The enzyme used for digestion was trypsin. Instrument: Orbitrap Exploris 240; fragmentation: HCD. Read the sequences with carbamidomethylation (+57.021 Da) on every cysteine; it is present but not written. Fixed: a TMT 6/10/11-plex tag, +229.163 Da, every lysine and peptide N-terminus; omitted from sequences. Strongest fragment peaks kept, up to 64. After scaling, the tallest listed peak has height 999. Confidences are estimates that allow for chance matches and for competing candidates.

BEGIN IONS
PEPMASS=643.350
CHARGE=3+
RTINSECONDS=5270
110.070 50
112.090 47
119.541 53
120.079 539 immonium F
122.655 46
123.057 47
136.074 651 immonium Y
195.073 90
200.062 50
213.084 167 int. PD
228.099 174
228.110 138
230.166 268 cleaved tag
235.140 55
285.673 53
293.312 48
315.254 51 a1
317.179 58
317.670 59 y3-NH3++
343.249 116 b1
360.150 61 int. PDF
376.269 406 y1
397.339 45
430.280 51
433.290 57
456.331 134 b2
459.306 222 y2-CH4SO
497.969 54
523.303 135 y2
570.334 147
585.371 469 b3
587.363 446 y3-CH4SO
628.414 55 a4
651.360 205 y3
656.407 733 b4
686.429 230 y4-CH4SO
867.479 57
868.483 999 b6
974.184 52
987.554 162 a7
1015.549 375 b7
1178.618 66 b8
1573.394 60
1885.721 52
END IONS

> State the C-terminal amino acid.
K, that is, lysine.

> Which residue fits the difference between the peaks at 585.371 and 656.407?
With a residue mass of 71.037, alanine (A) matches the gap of 71.036.

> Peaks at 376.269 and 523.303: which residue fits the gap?
The match is methionine (M) with oxidation: gap 147.034, residue mass 147.035.

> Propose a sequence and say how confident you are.
ILEAPDFYVQM[Oxidation]K
ID confidence: confident, 99%
Runners-up: none